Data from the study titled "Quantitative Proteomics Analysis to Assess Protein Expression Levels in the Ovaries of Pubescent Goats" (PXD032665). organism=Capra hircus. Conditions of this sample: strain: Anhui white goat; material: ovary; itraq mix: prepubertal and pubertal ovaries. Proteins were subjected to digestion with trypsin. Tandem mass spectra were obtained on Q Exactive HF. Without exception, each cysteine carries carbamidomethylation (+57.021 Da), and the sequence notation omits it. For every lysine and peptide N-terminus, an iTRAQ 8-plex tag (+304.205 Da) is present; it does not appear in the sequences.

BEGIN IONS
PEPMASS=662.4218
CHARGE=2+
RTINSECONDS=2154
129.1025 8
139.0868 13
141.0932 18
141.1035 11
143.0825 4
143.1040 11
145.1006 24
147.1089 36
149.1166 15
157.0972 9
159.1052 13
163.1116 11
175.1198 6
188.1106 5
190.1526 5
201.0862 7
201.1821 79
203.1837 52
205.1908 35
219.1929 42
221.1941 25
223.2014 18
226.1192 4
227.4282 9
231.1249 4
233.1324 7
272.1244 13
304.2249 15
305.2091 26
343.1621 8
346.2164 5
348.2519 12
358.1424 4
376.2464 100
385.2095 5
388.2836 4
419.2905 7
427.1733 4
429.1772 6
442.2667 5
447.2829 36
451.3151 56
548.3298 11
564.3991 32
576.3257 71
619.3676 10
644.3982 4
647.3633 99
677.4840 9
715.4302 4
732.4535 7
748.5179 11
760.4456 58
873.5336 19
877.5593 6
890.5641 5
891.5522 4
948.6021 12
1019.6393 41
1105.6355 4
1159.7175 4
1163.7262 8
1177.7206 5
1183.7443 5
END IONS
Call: AAEAILK
Confidence in the match: 80%
Alternatives: AAEALLK (20%)
Peak identities (best match): 451.32 [y1]; 564.40 [y2]; 677.48 [y3]; 748.52 [y4]; 877.56 [y5]; 948.60 [y6]; 376.25 [b1]; 447.28 [b2]; 576.33 [b3]; 647.36 [b4]; 760.45 [b5]; 873.53 [b6]; 348.25 [a1]; 419.29 [a2]; 548.33 [a3]; 619.37 [a4]; 732.45 [a5]; 201.09 [int. AE]; 272.12 [int. AEA]; 305.21 [intact tag]